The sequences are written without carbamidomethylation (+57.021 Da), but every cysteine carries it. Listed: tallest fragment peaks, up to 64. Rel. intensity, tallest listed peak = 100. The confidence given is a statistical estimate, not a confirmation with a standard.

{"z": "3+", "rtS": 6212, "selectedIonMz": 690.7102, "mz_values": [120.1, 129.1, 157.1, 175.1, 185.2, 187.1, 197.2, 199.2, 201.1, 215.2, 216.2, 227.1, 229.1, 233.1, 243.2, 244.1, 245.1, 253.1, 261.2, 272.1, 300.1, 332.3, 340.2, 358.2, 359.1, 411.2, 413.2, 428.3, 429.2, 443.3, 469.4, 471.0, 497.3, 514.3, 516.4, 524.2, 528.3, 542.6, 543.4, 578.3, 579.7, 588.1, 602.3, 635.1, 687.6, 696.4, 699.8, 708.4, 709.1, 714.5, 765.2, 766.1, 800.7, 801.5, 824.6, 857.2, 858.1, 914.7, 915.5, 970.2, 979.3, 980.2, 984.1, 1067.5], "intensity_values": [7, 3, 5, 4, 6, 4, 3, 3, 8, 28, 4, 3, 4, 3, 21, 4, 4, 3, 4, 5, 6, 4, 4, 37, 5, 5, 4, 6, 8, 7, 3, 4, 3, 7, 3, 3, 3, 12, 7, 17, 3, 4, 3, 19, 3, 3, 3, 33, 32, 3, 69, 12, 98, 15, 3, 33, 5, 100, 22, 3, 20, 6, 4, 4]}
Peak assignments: 175.1 is y1; 272.1 is y2; 428.3 is y3; 542.6 is y9 2+; 578.3 is y10 2+; 635.1 is y11 2+; 765.2 is y13 2+; 800.7 is y14 2+; 857.2 is y15 2+; 914.7 is y16 2+; 979.3 is y17 2+; 243.2 is b2; 358.2 is b3; 157.1 is y1-H2O; 696.4 is y6-NH3; 340.2 is b3-H2O; 215.2 is a2; 443.3 is a4; 120.1 is immonium F; 359.1 is b3 13C
Shortlist:
1. LEDIAIFLAGWQGVERPR (0.99)
Modifications: none | Theoretical neutral mass: 2069.1058 Da | Error: +1.4 ppm | Share of listed intensity explained: 65% | Cleavages seen: 11 of 17 | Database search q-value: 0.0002 | Source protein: Nicotinate-nucleotide--dimethylbenzimidazole phosphoribosyltransferase (cobT, A0ABU5LU39) | Protein positions: 45-62 | Observed mass: 2069.109 Da | Residues the ladder does not order: I6-F7, G10-E15

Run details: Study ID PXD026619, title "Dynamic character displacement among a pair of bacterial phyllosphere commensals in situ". Species listed for the study: Rhizobium sp. Leaf68 and Sphingomonas sp. Leaf257. Proteins were digested with trypsin. Measured on Orbitrap Fusion (HCD). MS2 resolution: low (0.5 m/z tolerance).